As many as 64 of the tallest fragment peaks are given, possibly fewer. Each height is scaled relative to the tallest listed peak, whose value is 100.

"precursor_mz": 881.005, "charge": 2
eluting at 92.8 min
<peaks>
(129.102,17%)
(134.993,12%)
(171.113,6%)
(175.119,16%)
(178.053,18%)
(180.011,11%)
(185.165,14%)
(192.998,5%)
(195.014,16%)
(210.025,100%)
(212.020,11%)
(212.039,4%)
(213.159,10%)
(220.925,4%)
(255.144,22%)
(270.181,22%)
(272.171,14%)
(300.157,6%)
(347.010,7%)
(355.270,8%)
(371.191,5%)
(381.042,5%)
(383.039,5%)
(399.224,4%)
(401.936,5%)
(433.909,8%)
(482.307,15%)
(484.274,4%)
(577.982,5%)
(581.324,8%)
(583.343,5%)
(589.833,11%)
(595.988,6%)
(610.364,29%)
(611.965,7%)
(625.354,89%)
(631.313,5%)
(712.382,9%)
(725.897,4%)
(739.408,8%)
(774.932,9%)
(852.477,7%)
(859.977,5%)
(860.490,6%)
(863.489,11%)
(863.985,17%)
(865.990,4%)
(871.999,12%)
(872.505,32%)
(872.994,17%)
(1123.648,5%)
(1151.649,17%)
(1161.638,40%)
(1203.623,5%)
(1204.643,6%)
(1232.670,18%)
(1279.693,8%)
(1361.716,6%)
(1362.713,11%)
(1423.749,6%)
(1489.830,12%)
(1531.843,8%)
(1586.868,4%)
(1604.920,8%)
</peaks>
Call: LVGLEAPSVREQPLPR
Match confidence: secure, 99%
Alternatives: none
Calculated monoisotopic mass: 1759.9945 Da
Share of listed intensity explained: 46%
Bond coverage: 9 of 15
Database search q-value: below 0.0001
Protein: Retinol dehydrogenase 13 (RDH13, Q8NBN7)
Residues: 316-331
Organism: Homo sapiens
Order taken from the database: L1-V2, L4-E5, P7-R10, P13-L14
Ions assigned: y1+ 175.12; y2+ 272.17; y4+ 482.31; y5+ 610.36; y6+ 739.41; y10++ 589.83; y11++ 625.35; y14++ 774.93; b2+ 213.16; b3+ 270.18; b6+ 583.34; b12+ 1279.69; b14+ 1489.83; y2-NH3+ 255.14; y10-NH3+ 1161.64; y10-NH3++ 581.32; y11-NH3+ 1232.67; y12-NH3+ 1361.72; a2+ 185.17; p-H2O++ 872.00; internal-GL 171.11; internal-GLE 300.16; internal-GLEA 371.19; internal-VGLE 399.22

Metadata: Species in the dataset: Homo sapiens and Mus musculus. Proteins were proteolysed with trypsin. The measurements were made on Q Exactive.